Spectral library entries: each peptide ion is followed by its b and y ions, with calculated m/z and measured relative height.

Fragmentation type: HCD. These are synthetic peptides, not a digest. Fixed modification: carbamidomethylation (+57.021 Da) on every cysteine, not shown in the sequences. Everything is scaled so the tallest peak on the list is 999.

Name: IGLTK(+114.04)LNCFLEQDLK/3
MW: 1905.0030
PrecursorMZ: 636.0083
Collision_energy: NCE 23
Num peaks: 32
147.113 120 y1
171.113 230 b2
260.197 200 y2
284.197 160 b3
373.208 100 y6^2
375.224 70 y3
385.245 110 b4
427.758 100 b7^2
446.742 60 y7^2
503.282 160 y4
507.774 210 b8^2
526.758 180 y8^2
581.308 150 b9^2
583.779 190 y9^2
627.382 190 b5
632.325 689 y5
637.850 130 b10^2
640.321 140 y10^2
702.371 60 b11^2
740.466 220 b6
745.409 789 y6
761.390 200 y11^2
811.914 569 y12^2
823.914 220 b13^2
854.509 160 b7
868.456 420 y13^2
892.477 460 y7
896.967 999 y14^2
1014.540 90 b8
1052.508 170 y8
1161.609 60 b9
1166.551 90 y9

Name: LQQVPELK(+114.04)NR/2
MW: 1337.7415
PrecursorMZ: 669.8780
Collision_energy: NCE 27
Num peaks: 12
242.150 180 b2
289.162 10 y2
370.208 310 b3
435.743 70 y6^2
469.277 110 b4
485.277 10 y7^2
531.300 20 y3
644.384 30 y4
773.426 20 y5
870.479 999 y6
969.548 150 y7
1097.606 220 y8

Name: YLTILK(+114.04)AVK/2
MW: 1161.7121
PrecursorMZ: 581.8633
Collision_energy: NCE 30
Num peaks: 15
147.113 100 y1
246.181 30 y2
277.155 290 b2
317.218 60 y3
378.202 110 b3
393.266 10 y6^2
443.790 30 y7^2
500.332 10 y8^2
559.356 170 y4
672.440 350 y5
785.524 230 y6
846.508 10 b6
886.572 999 y7
999.656 90 y8
1016.614 10 b8

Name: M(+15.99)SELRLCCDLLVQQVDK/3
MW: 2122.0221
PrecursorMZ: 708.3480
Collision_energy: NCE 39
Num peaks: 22
147.113 789 y1
235.075 460 b2
262.140 999 y2
361.208 669 y3
364.117 250 b3
477.201 40 b4
489.267 519 y4
591.241 280 b9^2
609.313 60 y10^2
617.325 509 y5
633.302 220 b5
647.783 40 b10^2
716.394 889 y6
746.387 190 b6
829.478 430 y7
880.463 50 y14^2
906.417 160 b7
931.452 190 b15^2
942.562 110 y8
1057.589 90 y9
1181.475 509 b9
1294.559 100 b10

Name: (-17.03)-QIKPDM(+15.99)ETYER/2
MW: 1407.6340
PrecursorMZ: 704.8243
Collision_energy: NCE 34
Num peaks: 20
175.119 360 y1
225.123 30 b2
304.162 90 y2
353.218 100 b3
450.271 100 b4
467.225 120 y3
528.719 470 y8^2
565.298 170 b5
568.273 270 y4
592.766 310 y9^2
697.315 230 y5
712.333 10 b6
841.376 20 b7
844.351 210 y6
942.424 20 b8
959.378 160 y7
1056.430 999 y8
1105.487 10 b9
1184.525 10 y9
1234.530 10 b10

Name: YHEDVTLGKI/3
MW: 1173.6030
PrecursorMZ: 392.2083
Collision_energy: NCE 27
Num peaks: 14
132.102 360 y1
215.655 120 y4^2
260.197 300 y2
266.179 70 y5^2
273.103 70 b4^2
301.130 729 b2
317.218 999 y3
373.161 130 b6^2
430.172 230 b3
430.302 709 y4
531.350 310 y5
545.199 909 b4
644.267 649 b5
745.315 120 b6

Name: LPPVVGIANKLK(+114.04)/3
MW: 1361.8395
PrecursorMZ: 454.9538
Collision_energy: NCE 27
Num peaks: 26
211.144 460 b2
261.156 240 y1
308.197 30 b3
308.692 30 y4^2
344.211 140 y5^2
374.240 220 y2
400.753 40 y6^2
407.265 140 b4
429.264 10 y7^2
478.798 70 y8^2
495.311 50 b10^2
502.335 200 y3
506.334 90 b5
563.355 999 b6
576.859 769 y10^2
616.378 599 y4
625.385 410 y11^2
676.439 310 b7
687.415 799 y5
747.476 30 b8
800.499 100 y6
857.520 310 y7
861.519 10 b9
956.589 330 y8
989.614 10 b10
1055.657 40 y9